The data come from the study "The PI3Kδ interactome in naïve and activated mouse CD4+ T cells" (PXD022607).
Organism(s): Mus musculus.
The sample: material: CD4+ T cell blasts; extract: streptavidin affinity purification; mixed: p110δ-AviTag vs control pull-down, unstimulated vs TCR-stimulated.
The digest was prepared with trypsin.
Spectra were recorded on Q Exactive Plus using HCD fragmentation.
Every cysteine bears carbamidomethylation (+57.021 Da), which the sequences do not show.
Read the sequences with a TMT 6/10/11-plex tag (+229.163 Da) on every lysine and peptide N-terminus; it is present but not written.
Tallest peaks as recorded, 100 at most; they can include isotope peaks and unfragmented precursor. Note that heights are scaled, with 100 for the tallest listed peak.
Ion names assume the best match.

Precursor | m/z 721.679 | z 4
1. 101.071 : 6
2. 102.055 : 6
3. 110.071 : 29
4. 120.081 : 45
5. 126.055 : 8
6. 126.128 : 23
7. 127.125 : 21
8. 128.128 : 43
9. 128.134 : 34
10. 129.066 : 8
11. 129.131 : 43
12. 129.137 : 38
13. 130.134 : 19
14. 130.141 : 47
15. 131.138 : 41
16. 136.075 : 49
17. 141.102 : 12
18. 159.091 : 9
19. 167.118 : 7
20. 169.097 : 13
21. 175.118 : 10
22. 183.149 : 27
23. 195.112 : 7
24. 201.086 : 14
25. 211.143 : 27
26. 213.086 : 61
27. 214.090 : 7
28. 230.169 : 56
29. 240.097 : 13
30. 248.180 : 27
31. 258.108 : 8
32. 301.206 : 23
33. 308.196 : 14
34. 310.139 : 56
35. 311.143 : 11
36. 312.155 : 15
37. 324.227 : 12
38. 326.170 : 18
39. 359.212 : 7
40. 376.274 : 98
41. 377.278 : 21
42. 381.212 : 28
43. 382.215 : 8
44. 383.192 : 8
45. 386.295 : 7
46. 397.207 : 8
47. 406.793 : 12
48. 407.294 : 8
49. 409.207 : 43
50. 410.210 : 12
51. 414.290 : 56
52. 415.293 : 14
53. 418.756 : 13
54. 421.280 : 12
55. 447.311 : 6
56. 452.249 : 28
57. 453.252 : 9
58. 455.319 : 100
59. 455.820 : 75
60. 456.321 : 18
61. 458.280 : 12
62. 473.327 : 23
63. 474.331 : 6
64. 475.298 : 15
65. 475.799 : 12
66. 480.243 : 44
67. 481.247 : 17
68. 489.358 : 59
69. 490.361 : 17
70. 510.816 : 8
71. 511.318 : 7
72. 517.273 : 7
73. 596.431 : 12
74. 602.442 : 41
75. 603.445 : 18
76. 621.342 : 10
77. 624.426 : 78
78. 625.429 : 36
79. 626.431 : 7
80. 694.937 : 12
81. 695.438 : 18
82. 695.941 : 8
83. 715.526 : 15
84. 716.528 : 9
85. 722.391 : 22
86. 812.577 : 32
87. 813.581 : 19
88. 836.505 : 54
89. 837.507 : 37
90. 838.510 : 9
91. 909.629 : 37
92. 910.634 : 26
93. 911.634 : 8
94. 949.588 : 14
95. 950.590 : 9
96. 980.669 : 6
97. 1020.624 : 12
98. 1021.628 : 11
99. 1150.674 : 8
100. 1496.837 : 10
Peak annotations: 101.071 [immonium Q]; 102.055 [immonium E]; 120.081 [immonium F]; 126.128 [tag reporter]; 127.125 [tag reporter]; 128.128 [tag reporter]; 128.134 [tag reporter]; 129.131 [tag reporter]; 129.137 [tag reporter]; 130.134 [tag reporter]; 130.141 [tag reporter]; 131.138 [tag reporter]; 141.102 [int. AP-28]; 167.118 [int. PP-28]; 169.097 [int. AP]; 183.149 [int. LP-28]; 195.112 [int. PP]; 201.086 [int. AE]; 211.143 [int. LP]; 213.086 [int. PD]; 214.090 [int. PD+i]; 230.169 [tag ion]; 240.097 [int. EQ-18]; 258.108 [int. EQ]; 301.206 [b1]; 308.196 [int. PLP]; 310.139 [int. PPD]; 311.143 [int. PPD+i]; 312.155 [int. PDV]; 324.227 [int. LPL]; 326.170 [int. LPD]; 376.274 [y1]; 377.278 [y1+i]; 383.192 [int. PDVA]; 386.295 [a2]; 397.207 [int. PDLA]; 406.793 [y5^2]; 407.294 [y5^2+i]; 409.207 [int. PPDV]; 410.210 [int. PPDV+i]; 414.290 [b2]; 415.293 [b2+i]; 421.280 [int. LPLP]; 455.319 [y6^2]; 455.820 [y6^2+i]; 456.321 [y6^2+2i]; 480.243 [int. PPDVA]; 481.247 [int. PPDVA+i]; 489.358 [y2]; 490.361 [y2+i]; 596.431 [a4]; 602.442 [y3]; 603.445 [y3+i]; 624.426 [b4]; 625.429 [b4+i]; 626.431 [b4+2i]; 694.937 [y11^2]; 695.438 [y11^2+i]; 695.941 [y11^2+2i]; 715.526 [y4]; 716.528 [y4+i]; 812.577 [y5]; 813.581 [y5+i]; 836.505 [b6]; 837.507 [b6+i]; 838.510 [b6+2i]; 909.629 [y6]; 910.634 [y6+i]; 911.634 [y6+2i]; 949.588 [b7]; 950.590 [b7+i]; 980.669 [y7]; 1020.624 [b8]; 1021.628 [b8+i]
Likeliest peptide: ALPLPDLAEQFAPPDVAPPLLIK
Conf.: firm
Modified residues: only the fixed ones
Chemical formula: C132[13C]8H225N27[15N]2O35
Calculated monoisotopic mass: 2882.6927 Da
Backbone bonds with an ion: 14 of 22
Protein: Phosphatidylinositol 3-kinase regulatory subunit alpha (Pik3r1, P26450)
Protein positions: 112-134
Species: Mus musculus
Termini: one end was not made by the enzyme